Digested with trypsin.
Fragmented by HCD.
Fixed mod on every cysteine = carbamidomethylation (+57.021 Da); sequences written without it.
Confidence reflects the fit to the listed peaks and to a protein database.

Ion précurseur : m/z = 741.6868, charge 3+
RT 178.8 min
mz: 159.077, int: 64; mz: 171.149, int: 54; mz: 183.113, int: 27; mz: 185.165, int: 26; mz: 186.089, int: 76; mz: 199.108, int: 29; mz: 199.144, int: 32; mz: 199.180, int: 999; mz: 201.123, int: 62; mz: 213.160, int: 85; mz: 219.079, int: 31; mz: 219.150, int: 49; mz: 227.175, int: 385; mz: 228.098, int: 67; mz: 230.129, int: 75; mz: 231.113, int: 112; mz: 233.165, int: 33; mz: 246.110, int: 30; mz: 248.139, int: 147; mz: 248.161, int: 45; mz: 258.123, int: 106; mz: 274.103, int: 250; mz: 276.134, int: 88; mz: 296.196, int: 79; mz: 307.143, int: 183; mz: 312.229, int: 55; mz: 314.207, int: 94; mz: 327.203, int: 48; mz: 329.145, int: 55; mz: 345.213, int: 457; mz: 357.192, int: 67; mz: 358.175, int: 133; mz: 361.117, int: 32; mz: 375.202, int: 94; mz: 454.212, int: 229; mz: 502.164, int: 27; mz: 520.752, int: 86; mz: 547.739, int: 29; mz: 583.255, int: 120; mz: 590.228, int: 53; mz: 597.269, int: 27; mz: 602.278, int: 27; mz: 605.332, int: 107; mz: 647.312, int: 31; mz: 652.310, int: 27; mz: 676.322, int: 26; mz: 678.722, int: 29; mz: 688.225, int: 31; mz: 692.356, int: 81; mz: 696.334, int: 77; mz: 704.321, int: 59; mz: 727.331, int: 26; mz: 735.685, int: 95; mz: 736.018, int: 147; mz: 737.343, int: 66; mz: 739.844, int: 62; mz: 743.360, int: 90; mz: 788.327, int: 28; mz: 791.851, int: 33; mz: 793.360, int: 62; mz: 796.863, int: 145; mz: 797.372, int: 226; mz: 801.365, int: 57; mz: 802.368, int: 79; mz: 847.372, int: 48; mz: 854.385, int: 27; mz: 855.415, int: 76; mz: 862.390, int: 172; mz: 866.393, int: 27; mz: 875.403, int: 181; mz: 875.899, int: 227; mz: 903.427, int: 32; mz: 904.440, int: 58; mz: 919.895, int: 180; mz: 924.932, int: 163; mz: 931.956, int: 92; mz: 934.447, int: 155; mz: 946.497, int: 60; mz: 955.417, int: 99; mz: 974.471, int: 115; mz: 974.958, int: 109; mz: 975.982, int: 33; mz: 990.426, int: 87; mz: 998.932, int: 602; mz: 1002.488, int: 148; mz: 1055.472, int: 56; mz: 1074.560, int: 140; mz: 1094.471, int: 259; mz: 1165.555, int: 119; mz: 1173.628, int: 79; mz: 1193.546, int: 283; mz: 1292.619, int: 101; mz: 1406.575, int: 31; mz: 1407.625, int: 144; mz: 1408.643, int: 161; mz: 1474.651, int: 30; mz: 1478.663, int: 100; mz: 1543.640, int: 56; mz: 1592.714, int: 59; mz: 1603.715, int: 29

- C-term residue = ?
  Lysine, K.

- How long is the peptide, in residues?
  A total of 19 residues.

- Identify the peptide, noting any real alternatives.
  #1 LLSADMNADVVCHTLEFCK: strong

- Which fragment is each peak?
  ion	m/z
y2	307.14
y3	454.21
y4	583.26
y5	696.33
y6	797.37
y7	934.45
y8	1094.47
y8++	547.74
y9	1193.55
y9++	597.27
y10	1292.62
y11	1407.63
y11++	704.32
y12	1478.66
y12++	739.84
y13	1592.71
y13++	796.86
y14++	862.39
y15++	919.90
y16++	955.42
y17++	998.93
y18++	1055.47
b2	227.18
b3	314.21
y17-NH3++	990.43
b3-H2O	296.20
b7-H2O	727.33
b13-H2O	1408.64
a2	199.18
parent-H2O+++	735.69
internal SA	159.08
internal VV-CO	171.15
internal LS-H2O	183.11
internal VV	199.14
internal LS	201.12
internal SAD	274.10
internal DMN	361.12
parent-H2O+++ iso1	736.02

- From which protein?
  Acyloxyacyl hydrolase (AOAH, P28039), residues 97 to 115.

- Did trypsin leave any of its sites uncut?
  No missed cleavages.